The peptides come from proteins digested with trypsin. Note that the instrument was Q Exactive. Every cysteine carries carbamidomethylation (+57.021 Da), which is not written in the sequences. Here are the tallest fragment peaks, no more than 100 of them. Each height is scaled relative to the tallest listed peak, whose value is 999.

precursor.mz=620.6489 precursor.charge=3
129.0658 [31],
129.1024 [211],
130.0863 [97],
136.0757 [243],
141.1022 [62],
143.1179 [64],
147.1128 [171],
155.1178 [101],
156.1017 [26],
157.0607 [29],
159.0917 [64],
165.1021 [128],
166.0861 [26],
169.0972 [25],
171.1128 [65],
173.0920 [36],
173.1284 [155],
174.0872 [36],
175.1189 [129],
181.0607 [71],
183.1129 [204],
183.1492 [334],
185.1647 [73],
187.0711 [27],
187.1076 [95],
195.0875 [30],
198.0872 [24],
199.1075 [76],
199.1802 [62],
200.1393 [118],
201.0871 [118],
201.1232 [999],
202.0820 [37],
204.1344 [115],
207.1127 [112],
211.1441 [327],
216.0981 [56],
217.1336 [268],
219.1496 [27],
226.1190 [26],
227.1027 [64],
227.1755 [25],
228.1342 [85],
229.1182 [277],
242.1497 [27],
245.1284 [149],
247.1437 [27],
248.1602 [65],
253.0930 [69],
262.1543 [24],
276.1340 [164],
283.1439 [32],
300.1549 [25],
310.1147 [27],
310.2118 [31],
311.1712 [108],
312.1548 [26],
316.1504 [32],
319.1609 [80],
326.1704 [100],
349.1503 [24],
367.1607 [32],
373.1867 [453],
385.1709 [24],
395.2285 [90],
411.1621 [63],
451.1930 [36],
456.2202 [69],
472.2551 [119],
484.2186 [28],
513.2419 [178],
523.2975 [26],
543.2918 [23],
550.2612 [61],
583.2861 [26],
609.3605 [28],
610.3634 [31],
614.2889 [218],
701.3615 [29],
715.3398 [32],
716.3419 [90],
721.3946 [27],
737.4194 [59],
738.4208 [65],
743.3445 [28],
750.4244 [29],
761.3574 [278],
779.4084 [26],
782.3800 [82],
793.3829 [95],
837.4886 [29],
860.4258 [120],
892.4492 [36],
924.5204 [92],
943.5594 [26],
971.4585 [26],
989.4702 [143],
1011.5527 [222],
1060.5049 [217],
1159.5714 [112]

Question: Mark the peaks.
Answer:
- 147.1128: y1
- 204.1344: y2
- 319.1609: y3
- 456.2202: y4
- 513.2419: y5
- 614.2889: y6
- 761.3574: y7
- 860.4258: y8
- 989.4702: y9
- 1060.5049: y10
- 1159.5714: y11
- 201.1232: b2
- 701.3615: b6
- 129.1024: y1-H2O
- 130.0863: y1-NH3
- 187.1076: y2-NH3
- 743.3445: y7-H2O
- 971.4585: y9-H2O
- 183.1129: b2-H2O
- 311.1712: b3-H2O
- 312.1548: b3-NH3
- 173.1284: a2
- 300.1549: int. VAE
- 310.1147: int. GHD
- 373.1867: int. QPF
- 411.1621: int. TGHD
- 472.2551: int. PFQV
- 543.2918: int. PFQVA

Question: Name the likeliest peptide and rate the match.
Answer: LSQPFQVAEVFTGHDGK (very high)